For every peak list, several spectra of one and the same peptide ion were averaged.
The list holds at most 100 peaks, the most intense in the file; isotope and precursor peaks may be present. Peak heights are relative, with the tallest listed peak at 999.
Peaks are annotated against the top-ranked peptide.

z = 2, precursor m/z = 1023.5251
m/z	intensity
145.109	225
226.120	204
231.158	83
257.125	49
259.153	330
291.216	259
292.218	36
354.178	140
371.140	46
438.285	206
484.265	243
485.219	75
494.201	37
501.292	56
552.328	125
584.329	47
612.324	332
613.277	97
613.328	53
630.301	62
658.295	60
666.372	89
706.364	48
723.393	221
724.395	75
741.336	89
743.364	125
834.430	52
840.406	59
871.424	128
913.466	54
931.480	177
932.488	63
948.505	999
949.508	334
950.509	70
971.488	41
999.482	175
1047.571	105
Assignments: 291.22 (y1), 438.29 (y2), 552.33 (y3), 666.37 (y4), 723.39 (y5), 948.51 (y7), 1047.57 (y8), 259.15 (b1), 484.27 (b3), 612.32 (b4), 743.36 (b5), 871.42 (b6), 999.48 (b7), 706.36 (y5-NH3), 834.43 (y6-NH3), 931.48 (y7-NH3), 231.16 (a1), 584.33 (a4), 971.49 (a7), 226.12 (internal-PQ), 257.13 (internal-QQ), 354.18 (internal-PQQ), 485.22 (internal-PQQM), 613.28 (internal-PQQMQ), 658.30 (internal-PQGNNF), 741.34 (internal-PQQMQQ), 145.11 (tag ion), 292.22 (y1 isotope), 613.33 (b4 isotope), 724.40 (y5 isotope), 932.49 (y7-NH3 isotope), 949.51 (y7 isotope), 950.51 (y7 2nd isotope)
Sequence: (itraq4)-NPQQMQQVPQGNNFK(itraq4), probability 99%
Mods: an iTRAQ 4-plex tag on the N-terminus and an iTRAQ 4-plex tag on K15 | Chemical formula: C82[13C]6H140N26[15N]2O26S | Calculated monoisotopic mass: 2045.0356 Da | Matched intensity: 94% | Backbone bonds with an ion: 12 of 14

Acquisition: The analysed material came from Plasmodium falciparum. MS2 fragmentation method: HCD.